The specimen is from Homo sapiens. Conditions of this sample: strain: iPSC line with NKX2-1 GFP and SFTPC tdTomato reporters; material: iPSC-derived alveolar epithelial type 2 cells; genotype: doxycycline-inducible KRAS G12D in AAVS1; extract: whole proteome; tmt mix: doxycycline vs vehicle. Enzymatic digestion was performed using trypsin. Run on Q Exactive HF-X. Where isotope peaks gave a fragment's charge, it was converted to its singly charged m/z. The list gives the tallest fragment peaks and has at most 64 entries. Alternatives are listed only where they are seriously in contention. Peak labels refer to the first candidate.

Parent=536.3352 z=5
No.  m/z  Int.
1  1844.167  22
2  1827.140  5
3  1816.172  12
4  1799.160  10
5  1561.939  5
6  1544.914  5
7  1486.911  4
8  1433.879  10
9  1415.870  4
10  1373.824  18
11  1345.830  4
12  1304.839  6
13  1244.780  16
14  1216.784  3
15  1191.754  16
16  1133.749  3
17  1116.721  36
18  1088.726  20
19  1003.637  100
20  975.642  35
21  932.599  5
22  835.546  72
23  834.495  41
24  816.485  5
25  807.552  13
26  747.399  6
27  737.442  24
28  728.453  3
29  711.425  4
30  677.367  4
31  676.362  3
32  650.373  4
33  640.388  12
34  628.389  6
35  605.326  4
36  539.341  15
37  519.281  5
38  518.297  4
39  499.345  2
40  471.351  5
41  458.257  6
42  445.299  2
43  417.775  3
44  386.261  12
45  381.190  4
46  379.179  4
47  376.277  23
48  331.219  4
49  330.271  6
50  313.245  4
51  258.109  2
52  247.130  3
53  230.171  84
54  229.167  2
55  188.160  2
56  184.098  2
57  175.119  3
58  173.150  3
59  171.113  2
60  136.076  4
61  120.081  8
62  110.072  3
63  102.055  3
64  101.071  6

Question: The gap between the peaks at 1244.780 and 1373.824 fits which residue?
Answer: The peaks are 129.044 apart, matching glutamate (E) with residue mass 129.043.

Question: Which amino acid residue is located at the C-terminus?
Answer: Lysine, i.e. K.

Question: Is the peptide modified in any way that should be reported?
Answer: Yes. Present: a TMT 6/10/11-plex tag on the N-terminus, a TMT 6/10/11-plex tag on K3, a TMT 6/10/11-plex tag on K10 and a TMT 6/10/11-plex tag on K15.

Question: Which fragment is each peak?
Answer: y1 +K[TMT6plex] = 376.277 | y2 +Y = 539.341 | y3 +T = 640.388 | y4 +P = 737.442 | y5 +P = 834.495 | y6 +K[TMT6plex] = 1191.754 | y7 +L = 1304.839 | y8 +E = 1433.879 | y9 +Q = 1561.939 | b1 +[TMT6plex]-T = 331.219 | b3 +FK[TMT6plex] = 835.546 | b4 +P = 932.599 | b5 +A = 1003.637 | b6 +I = 1116.721 | b7 +Q = 1244.780 | b8 +E = 1373.824 | b9 +L = 1486.911 | b10 +K[TMT6plex] = 1844.167 | y5-18 = 816.485 | y8-18 = 1415.870 | y9-17 = 1544.914 | b10-17 = 1827.140 | a3 = 807.552 | a5 = 975.642 | a6 = 1088.726 | a7 = 1216.784 | a8 = 1345.830 | a10 = 1816.172 | int QE = 258.109 | int LK[TMT6plex] = 471.351 | int QELK[TMT6plex] = 728.453 | imm. Q = 101.071 | imm. E = 102.055 | imm. F = 120.081 | imm. Y = 136.076 | whole tag = 230.171

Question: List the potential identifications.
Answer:
1) [TMT6plex]-TFK[TMT6plex]PAIQELK[TMT6plex]PPTYK[TMT6plex] (99%)

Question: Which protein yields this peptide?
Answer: Small ribosomal subunit protein mS22 (MRPS22, P82650), residues 90 to 104.

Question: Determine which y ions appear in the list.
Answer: y1, y2, y3, y4, y5, y6, y7, y8 and y9.